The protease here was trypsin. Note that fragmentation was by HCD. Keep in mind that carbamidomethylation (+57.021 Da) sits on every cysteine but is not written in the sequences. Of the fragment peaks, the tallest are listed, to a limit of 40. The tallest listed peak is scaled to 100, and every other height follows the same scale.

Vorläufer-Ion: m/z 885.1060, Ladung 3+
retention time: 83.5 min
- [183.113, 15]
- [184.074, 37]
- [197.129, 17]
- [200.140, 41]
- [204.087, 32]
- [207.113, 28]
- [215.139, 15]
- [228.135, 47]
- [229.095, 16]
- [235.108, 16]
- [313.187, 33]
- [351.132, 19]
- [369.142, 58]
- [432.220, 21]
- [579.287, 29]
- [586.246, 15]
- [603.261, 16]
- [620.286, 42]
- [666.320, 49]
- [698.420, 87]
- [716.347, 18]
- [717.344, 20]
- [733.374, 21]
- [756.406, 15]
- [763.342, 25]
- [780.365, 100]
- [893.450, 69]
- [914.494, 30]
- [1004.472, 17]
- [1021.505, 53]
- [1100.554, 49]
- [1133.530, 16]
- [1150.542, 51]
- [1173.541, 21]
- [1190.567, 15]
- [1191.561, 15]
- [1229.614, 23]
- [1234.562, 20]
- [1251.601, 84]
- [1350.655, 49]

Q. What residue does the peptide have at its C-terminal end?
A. Residue: arginine (R).

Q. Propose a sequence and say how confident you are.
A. NLMNFITQNGGIVTEQLNSFQER [confident]

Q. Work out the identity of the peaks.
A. 197.129: int IT-18, 200.140: a2, 207.113: int SF-28, 215.139: int IT, 228.135: b2, 229.095: int NGG, 235.108: int SF, 432.220: y3, 579.287: y4, 603.261: b5-17, 620.286: b5, 666.320: y5, 716.347: b6-17, 733.374: b6, 763.342: y6-17, 780.365: y6, 893.450: y7, 1004.472: y8-17, 1021.505: y8, 1133.530: b10, 1150.542: y9, 1173.541: b11-17, 1190.567: b11, 1191.561: b11 13C, 1234.562: y10-17, 1251.601: y10, 1350.655: y11

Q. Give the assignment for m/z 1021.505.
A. Peak at m/z 1021.505, assigned y8: the last 8 residues (QLNSFQER), charge 1+.

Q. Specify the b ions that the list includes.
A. b2, b5, b6, b10 and b11.